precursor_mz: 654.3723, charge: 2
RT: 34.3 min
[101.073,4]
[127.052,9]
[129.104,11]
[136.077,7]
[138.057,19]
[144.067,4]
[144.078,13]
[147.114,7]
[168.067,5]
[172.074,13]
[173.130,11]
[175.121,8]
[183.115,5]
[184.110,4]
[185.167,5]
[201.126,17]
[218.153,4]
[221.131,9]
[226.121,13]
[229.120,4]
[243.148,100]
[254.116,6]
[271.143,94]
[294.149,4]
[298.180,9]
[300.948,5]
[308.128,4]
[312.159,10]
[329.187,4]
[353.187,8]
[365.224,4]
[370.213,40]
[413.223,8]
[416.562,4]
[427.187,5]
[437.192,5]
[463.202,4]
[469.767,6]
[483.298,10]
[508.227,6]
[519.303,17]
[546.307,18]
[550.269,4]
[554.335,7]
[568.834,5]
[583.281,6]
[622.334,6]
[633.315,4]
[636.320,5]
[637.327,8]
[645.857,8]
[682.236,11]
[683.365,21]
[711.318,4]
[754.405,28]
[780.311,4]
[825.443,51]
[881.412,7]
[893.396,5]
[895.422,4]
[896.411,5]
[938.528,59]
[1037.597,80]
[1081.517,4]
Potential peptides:
#1 (+57.02)-NVVIAAHGNSLR - fair
Precursor neutral mass: 1306.730 Da
Peaks accounted for: 175.12 (y(1)); 546.31 (y(5)); 683.37 (y(6)); 754.41 (y(7)); 825.44 (y(8)); 413.22 (y(8) 2+); 938.53 (y(9)); 469.77 (y(9) 2+); 1037.60 (y(10)); 519.30 (y(10) 2+); 568.83 (y(11) 2+); 172.07 (b(1)); 271.14 (b(2)); 370.21 (b(3)); 483.30 (b(4)); 554.34 (b(5)); 254.12 (b(2)-NH3); 353.19 (b(3)-NH3); 144.08 (a(1)); 243.15 (a(2)); 645.86 (prec-NH3 2+); 173.13 (internal SL-CO); 183.12 (internal SL-H2O); 201.13 (internal SL)

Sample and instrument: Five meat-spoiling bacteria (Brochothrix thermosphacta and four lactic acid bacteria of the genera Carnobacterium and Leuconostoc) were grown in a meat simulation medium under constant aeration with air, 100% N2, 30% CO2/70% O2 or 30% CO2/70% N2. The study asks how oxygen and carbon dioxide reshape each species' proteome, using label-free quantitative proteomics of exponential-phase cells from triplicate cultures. Digestion enzyme: trypsin. The peptide ions were fragmented by HCD; the mass spectrometer was Q Exactive HF-X.